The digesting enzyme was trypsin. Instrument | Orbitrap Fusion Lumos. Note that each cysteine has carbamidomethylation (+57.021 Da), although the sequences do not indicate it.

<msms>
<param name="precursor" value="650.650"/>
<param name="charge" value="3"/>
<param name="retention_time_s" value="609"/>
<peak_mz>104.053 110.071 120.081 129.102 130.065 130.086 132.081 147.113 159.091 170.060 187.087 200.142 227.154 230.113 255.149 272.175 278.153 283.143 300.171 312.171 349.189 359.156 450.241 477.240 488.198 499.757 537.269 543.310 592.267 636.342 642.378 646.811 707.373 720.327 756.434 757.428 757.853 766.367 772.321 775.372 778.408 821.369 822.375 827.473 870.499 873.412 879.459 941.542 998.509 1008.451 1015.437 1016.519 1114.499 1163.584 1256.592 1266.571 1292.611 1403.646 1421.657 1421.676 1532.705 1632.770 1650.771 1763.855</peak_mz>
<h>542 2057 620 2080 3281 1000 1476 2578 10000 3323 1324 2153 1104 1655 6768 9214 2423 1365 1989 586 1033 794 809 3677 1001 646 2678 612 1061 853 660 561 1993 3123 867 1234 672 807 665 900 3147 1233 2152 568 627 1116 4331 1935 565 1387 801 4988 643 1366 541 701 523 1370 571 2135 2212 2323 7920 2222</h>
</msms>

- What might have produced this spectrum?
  {"WLTQEEFHTAAVSTAMK": 0.99}

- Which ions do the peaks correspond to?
  147.113 (y1 +K) | 278.153 (y2 +M) | 349.189 (y3 +A) | 450.241 (y4 +T) | 537.269 (y5 +S) | 636.342 (y6 +V) | 707.373 (y7 +A) | 778.408 (y8 +A) | 879.459 (y9 +T) | 1016.519 (y10 +H) | 1163.584 (y11 +F) | 1292.611 (y12 +E) | 646.811 (y12++) | 1421.676 (y13 +E) | 775.372 (y14++ +Q) | 1650.771 (y15 +T) | 1763.855 (y16 +L) | 300.171 (b2 +WL) | 129.102 (y1-H2O) | 130.086 (y1-NH3) | 998.509 (y10-H2O) | 499.757 (y10-H2O++) | 1403.646 (y13-H2O) | 1532.705 (y14-NH3) | 766.367 (y14-H2O++) | 1632.770 (y15-H2O) | 272.175 (a2) | 230.113 (int. TQ) | 359.156 (int. TQE) | 488.198 (int. TQEE) | 104.053 (Imm-M) | 110.071 (Imm-H) | 120.081 (Imm-F) | 159.091 (Imm-W)

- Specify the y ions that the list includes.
  y1, y2, y3, y4, y5, y6, y7, y8, y9, y10, y11, y12, y13, y14, y15 and y16.

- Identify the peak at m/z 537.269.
  It is y5 at m/z 537.269: the last 5 residues (STAMK), charge 1+.

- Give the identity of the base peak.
  m/z 159.091, ion Imm-W, the immonium ion of tryptophan.